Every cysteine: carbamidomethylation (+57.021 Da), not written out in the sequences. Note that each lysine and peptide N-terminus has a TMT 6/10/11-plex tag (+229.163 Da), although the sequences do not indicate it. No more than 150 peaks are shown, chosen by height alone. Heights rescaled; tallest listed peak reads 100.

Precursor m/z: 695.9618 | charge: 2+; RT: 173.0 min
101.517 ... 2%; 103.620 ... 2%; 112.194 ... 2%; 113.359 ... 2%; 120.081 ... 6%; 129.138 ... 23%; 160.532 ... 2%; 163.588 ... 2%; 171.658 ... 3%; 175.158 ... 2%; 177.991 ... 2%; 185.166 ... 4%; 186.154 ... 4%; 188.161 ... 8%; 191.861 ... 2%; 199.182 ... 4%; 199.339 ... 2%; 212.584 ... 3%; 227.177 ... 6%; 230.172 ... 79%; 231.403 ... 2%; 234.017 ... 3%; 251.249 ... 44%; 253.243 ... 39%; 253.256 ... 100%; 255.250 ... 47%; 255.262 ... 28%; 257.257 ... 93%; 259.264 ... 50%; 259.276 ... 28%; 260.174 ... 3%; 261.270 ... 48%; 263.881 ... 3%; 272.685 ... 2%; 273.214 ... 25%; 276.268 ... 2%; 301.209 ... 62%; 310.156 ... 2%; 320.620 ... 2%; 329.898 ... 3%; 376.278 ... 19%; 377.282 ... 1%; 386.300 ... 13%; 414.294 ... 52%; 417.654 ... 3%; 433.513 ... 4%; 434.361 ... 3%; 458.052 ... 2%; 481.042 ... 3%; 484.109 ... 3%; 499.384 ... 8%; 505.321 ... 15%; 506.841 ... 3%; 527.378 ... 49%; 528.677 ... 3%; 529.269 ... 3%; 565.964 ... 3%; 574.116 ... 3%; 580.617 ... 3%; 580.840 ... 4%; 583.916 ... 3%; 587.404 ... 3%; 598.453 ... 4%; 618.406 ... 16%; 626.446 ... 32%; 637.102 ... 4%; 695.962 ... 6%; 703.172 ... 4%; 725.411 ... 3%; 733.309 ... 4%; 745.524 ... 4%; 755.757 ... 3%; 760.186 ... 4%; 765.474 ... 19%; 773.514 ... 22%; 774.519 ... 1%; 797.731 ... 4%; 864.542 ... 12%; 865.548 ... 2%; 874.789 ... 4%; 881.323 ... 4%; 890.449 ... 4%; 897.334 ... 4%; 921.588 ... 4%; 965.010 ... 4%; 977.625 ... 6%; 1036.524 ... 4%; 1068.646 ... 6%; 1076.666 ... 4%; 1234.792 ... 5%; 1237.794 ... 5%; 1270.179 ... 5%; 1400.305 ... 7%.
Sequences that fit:
1. ALLVFLEK, firm
Theoretical neutral mass: 1389.9001 Da; Error: +6.4 ppm; Share of listed intensity explained: 41%; Bond coverage: 7 of 7; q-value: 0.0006; Protein match: Phenylalanyl-tRNA synthetase beta chain (MGAL_10B005185, A0A8B6HDM8); Organism: Mytilus galloprovincialis; Measured neutral mass: 1389.909 Da; Order not fixed by the main ion series: none
Interpreted peaks: F immonium 120.081; reporter 129.138; cleaved tag 230.172; a1+ 273.214; b1+ 301.209; y1+ 376.278; y1+ isotope 377.282; a2+ 386.300; b2+ 414.294; a3+ 499.384; y2+ 505.321; b3+ 527.378; a4+ 598.453; y3+ 618.406; b4+ 626.446; precursor++ 695.962; a5+ 745.524; y4+ 765.474; b5+ 773.514; b5+ isotope 774.519; y5+ 864.542; y5+ isotope 865.548; y6+ 977.625

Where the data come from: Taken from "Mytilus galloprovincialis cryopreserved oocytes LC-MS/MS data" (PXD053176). Sample from Mytilus galloprovincialis. The sample: material: oocytes; multiplexed conditions: seawater control, DMSO 1.5 M, ethylene glycol 1.5 M, each cryoprotectant with flash freezing or monitored slow freezing; fraction: 8. Proteins were proteolysed with trypsin. Instrument of acquisition: LTQ Orbitrap Elite.